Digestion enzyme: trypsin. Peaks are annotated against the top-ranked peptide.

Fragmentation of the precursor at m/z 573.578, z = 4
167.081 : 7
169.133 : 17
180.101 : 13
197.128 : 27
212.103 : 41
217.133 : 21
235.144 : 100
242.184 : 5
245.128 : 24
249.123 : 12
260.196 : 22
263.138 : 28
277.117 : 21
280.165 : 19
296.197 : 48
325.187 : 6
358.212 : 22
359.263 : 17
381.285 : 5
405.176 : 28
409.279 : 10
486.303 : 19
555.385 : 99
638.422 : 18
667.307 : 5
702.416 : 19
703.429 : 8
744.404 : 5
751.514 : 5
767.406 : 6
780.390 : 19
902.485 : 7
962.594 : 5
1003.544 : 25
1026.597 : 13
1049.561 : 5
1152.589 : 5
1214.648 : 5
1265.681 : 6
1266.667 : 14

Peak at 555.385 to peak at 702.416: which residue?
The residue matching the gap of 147.031 is methionine (M) with oxidation, residue mass 147.035.

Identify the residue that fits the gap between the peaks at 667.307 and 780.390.
Delta = 113.083; match: leucine or isoleucine (L/I) (residue mass 113.084).

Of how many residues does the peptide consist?
Its length is 19 residues.

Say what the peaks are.
- internal PV-CO, 169.133
- internal PV, 197.128
- internal PN, 212.103
- a2, 235.144
- y2-H2O, 242.184
- b2-H2O, 245.128
- internal FE-CO, 249.123
- y2, 260.196
- b2, 263.138
- internal FE, 277.117
- internal PVV, 296.197
- internal LPN, 325.187
- internal PFL, 358.212
- y3, 359.263
- internal FEQ, 405.176
- internal PVVI, 409.279
- internal LKPF, 486.303
- y5, 555.385
- y6-CH4SO, 638.422
- b5, 667.307
- y6, 702.416
- b6, 780.390
- y9-CH4SO, 962.594
- y9, 1026.597
- b10, 1265.681

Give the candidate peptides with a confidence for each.
1. YVFEQLKPFLPNIM[Oxidation]PVVIK, probability 0.99

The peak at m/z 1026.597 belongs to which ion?
The peak at m/z 1026.597 belongs to y9, i.e. the last 9 residues (PNIMPVVIK), charge 1+.

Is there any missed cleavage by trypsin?
Missed cleavages: none.